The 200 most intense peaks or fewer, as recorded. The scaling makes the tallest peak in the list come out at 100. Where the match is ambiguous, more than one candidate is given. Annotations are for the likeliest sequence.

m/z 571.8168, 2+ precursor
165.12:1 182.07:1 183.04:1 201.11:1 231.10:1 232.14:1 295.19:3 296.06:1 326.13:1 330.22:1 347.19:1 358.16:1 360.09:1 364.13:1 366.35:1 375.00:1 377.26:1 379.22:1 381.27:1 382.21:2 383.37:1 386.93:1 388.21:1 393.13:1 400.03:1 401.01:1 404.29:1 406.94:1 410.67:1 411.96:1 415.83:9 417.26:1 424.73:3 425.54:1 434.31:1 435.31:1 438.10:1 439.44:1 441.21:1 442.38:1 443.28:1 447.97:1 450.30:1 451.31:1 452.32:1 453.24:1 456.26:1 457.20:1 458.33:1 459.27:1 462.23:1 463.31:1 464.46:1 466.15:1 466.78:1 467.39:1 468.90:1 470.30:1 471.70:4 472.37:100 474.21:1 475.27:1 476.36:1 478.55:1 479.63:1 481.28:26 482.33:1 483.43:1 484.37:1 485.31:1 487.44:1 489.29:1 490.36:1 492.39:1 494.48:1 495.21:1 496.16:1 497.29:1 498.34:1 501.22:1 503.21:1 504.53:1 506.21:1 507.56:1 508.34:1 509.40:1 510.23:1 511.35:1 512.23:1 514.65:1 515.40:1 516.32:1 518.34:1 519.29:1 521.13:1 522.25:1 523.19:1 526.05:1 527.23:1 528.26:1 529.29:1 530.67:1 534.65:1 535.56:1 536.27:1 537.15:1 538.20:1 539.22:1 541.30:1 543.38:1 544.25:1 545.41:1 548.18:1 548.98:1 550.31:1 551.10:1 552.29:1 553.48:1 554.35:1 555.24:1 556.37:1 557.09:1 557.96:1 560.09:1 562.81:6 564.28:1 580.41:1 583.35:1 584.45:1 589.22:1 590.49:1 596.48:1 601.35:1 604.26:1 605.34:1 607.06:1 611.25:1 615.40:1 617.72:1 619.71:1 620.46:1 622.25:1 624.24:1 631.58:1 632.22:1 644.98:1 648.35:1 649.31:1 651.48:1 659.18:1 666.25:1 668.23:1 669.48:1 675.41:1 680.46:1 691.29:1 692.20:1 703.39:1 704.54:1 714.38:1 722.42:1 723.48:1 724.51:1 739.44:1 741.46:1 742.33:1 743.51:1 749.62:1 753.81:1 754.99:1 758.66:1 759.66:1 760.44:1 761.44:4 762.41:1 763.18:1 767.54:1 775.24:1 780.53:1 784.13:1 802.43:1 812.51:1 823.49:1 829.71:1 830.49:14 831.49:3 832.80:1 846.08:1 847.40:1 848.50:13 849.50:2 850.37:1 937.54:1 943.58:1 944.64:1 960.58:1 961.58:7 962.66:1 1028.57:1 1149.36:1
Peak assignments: 295.19 is y2, 562.81 is parent-H2O^2, 761.44 is b4, 762.41 is b4 iso1, 830.49 is b5-H2O, 848.50 is b5, 849.50 is b5 iso1, 961.58 is b6, 962.66 is b6 iso1
Putative peptide: [+304.2071]-VDELSLY, probability 99%
Modified residues: a TMTpro tag on the N-terminus; Calculated monoisotopic mass: 1141.6191 Da; Error: -0.1 ppm; Protein: MICOS complex subunit MIC26 (APOO, Q9BUR5); Protein positions: 37-43; Termini: one end was not made by the enzyme; Order not shown by the fragments: V1-L4

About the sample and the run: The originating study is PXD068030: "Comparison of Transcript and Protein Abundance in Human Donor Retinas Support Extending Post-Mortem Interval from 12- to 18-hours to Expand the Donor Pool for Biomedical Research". Species of origin: Homo sapiens. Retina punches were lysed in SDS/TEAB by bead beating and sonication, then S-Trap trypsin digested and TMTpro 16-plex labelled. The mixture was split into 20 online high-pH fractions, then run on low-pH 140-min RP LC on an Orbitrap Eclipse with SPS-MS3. Sample details: material: retina (macular punch inferior to fovea); mixed in multiplex: post-mortem interval 12 h and 18 h, 7 donors; fraction: high pH fraction 21% acetonitrile. Proteins were subjected to digestion with trypsin. Measured on Orbitrap Eclipse (CID). The fragment scans are low resolution (about ±0.5 m/z).